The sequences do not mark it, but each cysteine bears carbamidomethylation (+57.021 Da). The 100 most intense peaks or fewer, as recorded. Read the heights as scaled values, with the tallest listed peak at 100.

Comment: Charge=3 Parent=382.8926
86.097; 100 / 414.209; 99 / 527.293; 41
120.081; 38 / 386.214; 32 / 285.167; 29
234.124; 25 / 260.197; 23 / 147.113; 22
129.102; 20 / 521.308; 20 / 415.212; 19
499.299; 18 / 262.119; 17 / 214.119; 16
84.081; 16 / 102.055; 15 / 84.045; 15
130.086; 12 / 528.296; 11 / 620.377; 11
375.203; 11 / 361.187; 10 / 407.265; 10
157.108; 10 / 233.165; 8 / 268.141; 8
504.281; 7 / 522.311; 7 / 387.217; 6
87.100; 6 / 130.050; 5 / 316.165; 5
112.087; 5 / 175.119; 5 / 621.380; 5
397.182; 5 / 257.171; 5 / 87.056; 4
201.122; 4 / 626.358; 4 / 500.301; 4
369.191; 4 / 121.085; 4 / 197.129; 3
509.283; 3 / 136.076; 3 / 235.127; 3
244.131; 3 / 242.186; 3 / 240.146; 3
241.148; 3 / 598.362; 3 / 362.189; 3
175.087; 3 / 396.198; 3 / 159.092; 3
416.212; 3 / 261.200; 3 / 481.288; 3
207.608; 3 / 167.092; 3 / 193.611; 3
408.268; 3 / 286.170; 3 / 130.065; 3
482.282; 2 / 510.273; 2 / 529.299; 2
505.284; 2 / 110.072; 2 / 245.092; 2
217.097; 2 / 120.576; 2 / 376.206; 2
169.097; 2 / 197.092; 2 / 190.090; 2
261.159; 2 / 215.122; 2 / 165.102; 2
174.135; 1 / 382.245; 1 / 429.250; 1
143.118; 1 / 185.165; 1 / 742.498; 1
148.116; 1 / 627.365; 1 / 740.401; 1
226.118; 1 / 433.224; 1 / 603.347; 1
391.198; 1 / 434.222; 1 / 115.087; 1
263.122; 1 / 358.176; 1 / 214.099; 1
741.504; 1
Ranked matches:
  RQELVNFLK: 99%
Molecular formula: C52H87N15O14
Calculated monoisotopic mass: 1145.6557 Da
Error: +0.2 ppm
Share of listed intensity explained: 87%
Protein match: Serine/threonine-protein phosphatase 4 regulatory subunit 3A (PPP4R3A, Q6IN85)
Precursor neutral mass: 1145.656 Da
Order not fixed by the main ion series: R1-Q2
Peak labels: 84.045 = Imm-E-18, 84.081 = Imm-K-17, 86.097 = Imm-L/I, 87.056 = Imm-N, 87.100 = Imm-L/I iso1, 102.055 = Imm-E, 112.087 = Imm-R-17, 120.081 = Imm-F, 121.085 = Imm-F iso1, 129.102 = y1-18, 130.086 = y1-17, 147.113 = y1, 148.116 = y1 iso1, 207.608 = b3^2, 214.119 = int. VN, 215.122 = int. VN iso1, 234.124 = int. NF-28, 235.127 = int. NF-28 iso1, 242.186 = y2-18, 257.171 = a2, 260.197 = y2, 261.159 = y4^2, 261.200 = y2 iso1, 262.119 = int. NF, 263.122 = int. NF iso1, 268.141 = b2-17, 285.167 = b2, 286.170 = b2 iso1, 361.187 = int. VNF, 362.189 = int. VNF iso1, 375.203 = int. NFL, 376.206 = int. NFL iso1, 386.214 = a3, 387.217 = a3 iso1, 396.198 = b3-18, 397.182 = b3-17, 407.265 = y3, 408.268 = y3 iso1, 414.209 = b3, 415.212 = b3 iso1, 416.212 = b3 iso2, 499.299 = a4, 500.301 = a4 iso1, 504.281 = y4-17, 505.284 = y4-17 iso1, 509.283 = b4-18, 521.308 = y4, 522.311 = y4 iso1, 527.293 = b4, 528.296 = b4 iso1, 529.299 = b4 iso2, 603.347 = y5-17, 620.377 = y5, 621.380 = y5 iso1, 626.358 = b5, 627.365 = b5 iso1, 740.401 = b6

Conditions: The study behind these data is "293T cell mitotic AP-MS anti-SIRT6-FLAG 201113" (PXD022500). The sample was sourced from Homo sapiens. Protein digestion was performed with trypsin. The peptide ions were fragmented by HCD; the mass spectrometer was Q Exactive HF.